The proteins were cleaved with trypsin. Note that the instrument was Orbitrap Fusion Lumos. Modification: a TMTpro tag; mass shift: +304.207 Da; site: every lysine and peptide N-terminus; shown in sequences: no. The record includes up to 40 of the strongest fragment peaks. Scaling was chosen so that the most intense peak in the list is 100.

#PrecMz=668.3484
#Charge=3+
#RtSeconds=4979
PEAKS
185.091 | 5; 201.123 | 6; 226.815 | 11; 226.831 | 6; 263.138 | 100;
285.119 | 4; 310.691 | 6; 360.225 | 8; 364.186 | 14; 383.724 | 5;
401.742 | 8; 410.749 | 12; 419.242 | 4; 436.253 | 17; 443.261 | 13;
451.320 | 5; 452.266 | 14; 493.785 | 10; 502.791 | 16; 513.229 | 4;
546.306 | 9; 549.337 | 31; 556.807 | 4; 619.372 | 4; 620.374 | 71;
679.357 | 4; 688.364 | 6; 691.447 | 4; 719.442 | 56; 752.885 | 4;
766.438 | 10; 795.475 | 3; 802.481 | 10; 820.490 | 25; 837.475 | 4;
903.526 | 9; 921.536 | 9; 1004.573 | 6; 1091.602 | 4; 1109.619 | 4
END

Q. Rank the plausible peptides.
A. MIAVTTTSGTGSEVTPF
Chance of being right: 99%

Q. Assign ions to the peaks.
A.
- 201.12: int VT
- 263.14: y(2)+
- 364.19: y(3)+
- 436.25: b(1)+
- 549.34: b(2)+
- 620.37: b(3)+
- 691.45: a(4)+
- 719.44: b(4)+
- 802.48: b(5)-H2O+
- 820.49: b(5)+
- 903.53: b(6)-H2O+
- 921.54: b(6)+
- 1004.57: b(7)-H2O+
- 1091.60: b(8)-H2O+
- 1109.62: b(8)+

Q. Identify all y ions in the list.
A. y2 and y3.

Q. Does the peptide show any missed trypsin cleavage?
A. No site was missed.

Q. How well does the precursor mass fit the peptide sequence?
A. Compared with the calculated m/z (668.3491), the error amounts to -1.0 ppm.